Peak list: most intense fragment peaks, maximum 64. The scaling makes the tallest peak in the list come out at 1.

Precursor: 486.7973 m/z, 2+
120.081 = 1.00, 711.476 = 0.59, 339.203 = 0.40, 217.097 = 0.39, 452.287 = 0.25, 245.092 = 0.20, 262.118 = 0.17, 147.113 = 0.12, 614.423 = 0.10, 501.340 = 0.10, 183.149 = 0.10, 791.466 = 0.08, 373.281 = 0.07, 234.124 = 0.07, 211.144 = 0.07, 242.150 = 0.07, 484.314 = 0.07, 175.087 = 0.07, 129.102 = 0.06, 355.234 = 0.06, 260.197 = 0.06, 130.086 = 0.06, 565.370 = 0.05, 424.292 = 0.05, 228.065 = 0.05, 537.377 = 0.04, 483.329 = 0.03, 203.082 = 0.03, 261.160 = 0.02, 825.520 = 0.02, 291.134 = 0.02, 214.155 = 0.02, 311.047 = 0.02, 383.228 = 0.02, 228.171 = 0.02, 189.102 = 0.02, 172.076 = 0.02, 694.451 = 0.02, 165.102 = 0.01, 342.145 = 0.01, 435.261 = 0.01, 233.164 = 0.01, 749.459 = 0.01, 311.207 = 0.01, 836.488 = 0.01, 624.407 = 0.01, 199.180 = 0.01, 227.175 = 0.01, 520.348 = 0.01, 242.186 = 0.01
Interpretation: FNPLQLLK, 99%
Chemical formula: C47H77N11O11; Monoisotopic mass: 971.5804 Da; Precursor error: -0.4 ppm; Share of listed intensity explained: 80%; Backbone bonds with an ion: 7 of 7; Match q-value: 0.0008
Peak identities: y1 147.113; y2 260.197; y3 373.281; y4 501.340; y5 614.423; y6 711.476; y7 825.520; b2 262.118; y1-18 129.102; y1-17 130.086; y2-18 242.186; y4-18 483.329; y4-17 484.314; y6-17 694.451; b2-17 245.092; b3-17 342.145; a2 234.124; PL-28 internal 183.149; LL-28 internal 199.180; PL internal 211.144; LQ-28 internal 214.155; LL internal 227.175; LQ internal 242.150; PLQ internal 339.203; LQL internal 355.234; PLQL internal 452.287; PLQLL internal 565.370; F immonium 120.081

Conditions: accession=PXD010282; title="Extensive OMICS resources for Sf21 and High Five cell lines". Organisms in this study: Spodoptera frugiperda and Trichoplusia ni. Sample conditions: strain: Sf21; material: cells; extract: tryptic peptides, high pH reversed-phase prefractionated; method: MaxQuant Andromeda peak list, HCD FTMS. Digested with trypsin. Fragments with a clear isotope pattern were recalculated as singly charged ions.